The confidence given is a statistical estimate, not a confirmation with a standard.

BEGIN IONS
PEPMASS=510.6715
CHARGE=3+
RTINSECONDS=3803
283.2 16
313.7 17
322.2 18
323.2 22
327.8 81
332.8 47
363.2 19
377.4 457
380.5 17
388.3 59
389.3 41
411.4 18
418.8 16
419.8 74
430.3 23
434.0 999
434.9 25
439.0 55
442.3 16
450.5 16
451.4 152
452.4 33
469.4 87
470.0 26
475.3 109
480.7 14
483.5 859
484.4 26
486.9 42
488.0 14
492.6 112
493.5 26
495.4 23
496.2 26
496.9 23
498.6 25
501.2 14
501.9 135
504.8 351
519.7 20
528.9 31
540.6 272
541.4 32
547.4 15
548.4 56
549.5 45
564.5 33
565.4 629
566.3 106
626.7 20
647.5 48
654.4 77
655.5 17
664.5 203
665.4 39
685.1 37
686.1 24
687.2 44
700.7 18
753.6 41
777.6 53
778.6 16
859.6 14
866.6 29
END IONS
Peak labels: {"451.4": "y1 +K(tmtpro)", "565.4": "y2 +N", "664.5": "y3 +V", "777.6": "y4 +L", "439.0": "y5^2 +V", "654.4": "b3 +(tmtpro)-HLV", "327.8": "b3^2", "753.6": "b4 +V", "377.4": "b4^2", "866.6": "b5 +L", "434.0": "b5^2", "483.5": "b6^2 +V", "540.6": "b7^2 +N", "548.4": "y2-NH3", "504.8": "precursor-H2O^3", "452.4": "y1 13C", "566.3": "y2 13C", "655.5": "b3 13C", "665.4": "y3 13C", "778.6": "y4 13C"}
Assignment: (tmtpro)-HLVVLVNK(tmtpro) [0.99]
Modifications: a TMTpro tag on the N-terminus and a TMTpro tag on K8; Molecular formula: C59[13C]14H126N14[15N]4O16; Theoretical neutral mass: 1528.9950 Da; Mass error: -1.5 ppm; Intensity explained: 75%; Bond coverage: 5 of 7; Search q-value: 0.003; Source protein: Elongation factor 1 alpha-like factor (eRF3, P91944); Taxon: Drosophila melanogaster; Observed mass: 1528.993 Da; Order not fixed by the main ion series: H1-V3

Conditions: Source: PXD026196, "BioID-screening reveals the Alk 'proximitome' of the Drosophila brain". The sample originates from Drosophila melanogaster. Proteolysis was carried out with trypsin. The measurements used Orbitrap Fusion Lumos as the mass spectrometer and CID for fragmentation. Low-resolution MS/MS; allow 0.5 m/z on fragment masses.